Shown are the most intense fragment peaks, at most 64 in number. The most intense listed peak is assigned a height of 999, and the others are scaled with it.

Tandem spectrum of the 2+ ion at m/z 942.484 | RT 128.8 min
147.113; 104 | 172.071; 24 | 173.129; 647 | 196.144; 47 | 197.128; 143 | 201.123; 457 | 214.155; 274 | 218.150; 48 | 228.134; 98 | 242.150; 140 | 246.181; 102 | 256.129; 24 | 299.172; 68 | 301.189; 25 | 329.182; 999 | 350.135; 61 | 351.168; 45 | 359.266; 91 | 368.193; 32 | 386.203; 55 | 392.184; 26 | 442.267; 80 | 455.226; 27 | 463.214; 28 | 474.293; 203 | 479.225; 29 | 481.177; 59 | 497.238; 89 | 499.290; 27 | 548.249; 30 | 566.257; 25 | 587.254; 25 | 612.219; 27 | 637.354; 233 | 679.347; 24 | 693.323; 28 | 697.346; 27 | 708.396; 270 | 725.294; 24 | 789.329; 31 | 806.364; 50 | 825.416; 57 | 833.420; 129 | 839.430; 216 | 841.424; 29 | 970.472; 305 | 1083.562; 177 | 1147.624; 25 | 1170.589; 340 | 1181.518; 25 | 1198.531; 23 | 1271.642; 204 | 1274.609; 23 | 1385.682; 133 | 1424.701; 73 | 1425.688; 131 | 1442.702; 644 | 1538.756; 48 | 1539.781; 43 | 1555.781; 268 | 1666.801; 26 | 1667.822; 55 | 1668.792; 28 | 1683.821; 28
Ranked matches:
* TVQIGNTSLMMAYDLVK | very high, 99%
Elemental formula: C82H138N20O26S2
Intensity explained: 86%
Bonds covered: 15 of 16
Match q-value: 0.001
Order taken from the database: T1-V2
Explained peaks: 147.11 -> y_1+, 172.07 -> int(GN), 173.13 -> a_2+, 201.12 -> b_2+, 214.16 -> int(QI-CO), 228.13 -> int(VQ), 242.15 -> int(QI), 246.18 -> y_2+, 299.17 -> int(QIG), 301.19 -> a_3+, 329.18 -> b_3+, 350.14 -> int(AYD), 359.27 -> y_3+, 386.20 -> int(IGNT), 392.18 -> int(YDL), 442.27 -> b_4+, 474.29 -> y_4+, 481.18 -> int(MAYD), 499.29 -> b_5+, 637.35 -> y_5+, 697.35 -> b_7-NH3+, 708.40 -> y_6+, 833.42 -> y_15-H2O++, 839.43 -> y_7+, 970.47 -> y_8+, 1083.56 -> y_9+, 1170.59 -> y_10+, 1271.64 -> y_11+, 1385.68 -> y_12+, 1424.70 -> y_13-H2O+, 1425.69 -> y_13-NH3+, 1442.70 -> y_13+, 1538.76 -> y_14-NH3+, 1555.78 -> y_14+, 1666.80 -> y_15-NH3+

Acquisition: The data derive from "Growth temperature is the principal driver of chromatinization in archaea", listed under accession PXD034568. Conditions of this sample: organism: Methanomassiliicoccus luminyensis; strain: DSM 25720; material: cells; extract: whole cell extract; time: 10 days growth. Enzymatic digestion was performed using trypsin. The fragmentation method was HCD, and the measurements were made on Q Exactive.